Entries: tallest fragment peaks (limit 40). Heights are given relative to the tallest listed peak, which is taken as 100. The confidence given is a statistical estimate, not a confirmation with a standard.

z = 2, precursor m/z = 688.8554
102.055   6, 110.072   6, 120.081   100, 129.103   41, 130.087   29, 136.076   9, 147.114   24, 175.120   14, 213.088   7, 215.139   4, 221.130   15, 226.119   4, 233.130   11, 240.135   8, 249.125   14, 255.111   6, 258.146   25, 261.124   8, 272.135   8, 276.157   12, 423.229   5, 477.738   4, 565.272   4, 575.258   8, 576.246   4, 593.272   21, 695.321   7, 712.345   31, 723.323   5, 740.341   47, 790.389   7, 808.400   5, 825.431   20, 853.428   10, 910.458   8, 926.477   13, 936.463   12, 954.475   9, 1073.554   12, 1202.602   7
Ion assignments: 120.081 imm. F, 740.341 b6, 129.103 y1-H2O, 712.345 a6, 130.087 y1-NH3, 258.146 y2-H2O, 147.114 y1, 593.272 b5, 825.431 a7, 221.130 TF-CO internal, 249.125 TF internal, 926.477 a8, 936.463 b8-H2O, 276.157 y2, 853.428 b7, 954.475 b8, 575.258 b5-H2O, 272.135 b2, 102.055 imm. E, 255.111 b2-NH3, 423.229 y3, 215.139 IT internal, 477.738 b8++, 576.246 b5-NH3
Putative peptide: RDFSSFITFEK (near certain, 99%)
Modifications: none | Chemical formula: C64H93N15O19 | Mass error: +13.8 ppm | Intensity explained: 79% | Source protein: Dynein light chain (CSKR_113714, A0A3R7GD73) | Residues: 58-68 | Taxon: Clonorchis sinensis | Observed mass: 1375.696 Da | Specificity: one end was not made by the enzyme

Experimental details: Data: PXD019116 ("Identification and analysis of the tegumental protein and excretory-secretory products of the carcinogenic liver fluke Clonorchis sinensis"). Species listed for the study: Rattus norvegicus and Clonorchis sinensis. Proteins in urea lysis buffer were acetone precipitated, reduced, alkylated and trypsin digested, then desalted on Strata X SPE. NanoLC (EASY-nLC 1000, C18) coupled to an LTQ Orbitrap Elite, data-dependent top-20 HCD. Sample conditions: time: adult stage. Digestion enzyme: trypsin. Data were collected on LTQ Orbitrap Elite.